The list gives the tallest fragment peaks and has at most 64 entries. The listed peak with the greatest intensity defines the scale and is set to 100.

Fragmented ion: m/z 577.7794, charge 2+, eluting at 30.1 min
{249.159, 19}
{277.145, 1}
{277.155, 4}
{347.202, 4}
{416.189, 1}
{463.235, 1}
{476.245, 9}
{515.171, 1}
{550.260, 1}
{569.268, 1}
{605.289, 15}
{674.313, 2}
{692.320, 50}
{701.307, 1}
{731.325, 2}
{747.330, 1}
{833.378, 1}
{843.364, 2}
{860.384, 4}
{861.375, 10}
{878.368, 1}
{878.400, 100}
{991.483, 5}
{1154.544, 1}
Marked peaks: y3+ (347.202), y4+ (476.245), y5+ (605.289), y6+ (692.320), y7+ (878.400), y8+ (991.483), b2+ (277.155), b3+ (463.235), b4+ (550.260), y6-H2O+ (674.313), y7-H2O+ (860.384), y7-NH3+ (861.375), a2+ (249.159), p-NH3++ (569.268), p+ (1154.544)
Proposed sequence: YIWSEETAR [very high, 99%]
Modified residues: none; Intensity explained: 95%; From protein: Acyl-CoA dehydrogenase (CCNA_01368, A0A0H3C7R5); Organism: Caulobacter vibrioides; Stretches of unproven order: T7-R9

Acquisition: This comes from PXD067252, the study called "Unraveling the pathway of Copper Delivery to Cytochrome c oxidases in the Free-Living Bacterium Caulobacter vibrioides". Species sampled: Caulobacter vibrioides NA1000. Conditions of this sample: strain: NA1000; material: whole cells. Proteolysis was carried out with trypsin. Mass spectrometer: timsTOF Pro.